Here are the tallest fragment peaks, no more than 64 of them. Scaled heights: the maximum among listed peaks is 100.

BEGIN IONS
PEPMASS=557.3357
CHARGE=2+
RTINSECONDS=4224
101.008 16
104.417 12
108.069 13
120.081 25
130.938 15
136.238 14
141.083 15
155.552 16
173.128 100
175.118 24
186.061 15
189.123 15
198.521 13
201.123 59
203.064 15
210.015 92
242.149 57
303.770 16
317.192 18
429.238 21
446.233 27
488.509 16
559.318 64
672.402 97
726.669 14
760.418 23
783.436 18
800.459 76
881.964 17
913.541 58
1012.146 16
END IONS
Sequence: SLLQLLEAAR
Est. probability: 0.99
PTMs: none
Monoisotopic mass: 1112.6554 Da
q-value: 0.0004
Protein match: Tripartite motif-containing protein 2-like (LOC116298503, A0A6P8I697)
Observed mass: 1112.657 Da
Order not fixed by the main ion series: S1-L2
Peak labels: 173.128 is a2 | 175.118 is y1 | 201.123 is b2 | 242.149 is int LQ | 317.192 is y3 | 446.233 is y4 | 559.318 is y5 | 672.402 is y6 | 783.436 is y7-NH3 | 800.459 is y7 | 913.541 is y8

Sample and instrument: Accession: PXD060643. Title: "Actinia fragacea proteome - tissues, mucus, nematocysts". Species: Actinia fragacea. Digestion protease: trypsin. MS/MS acquired on Q Exactive HF.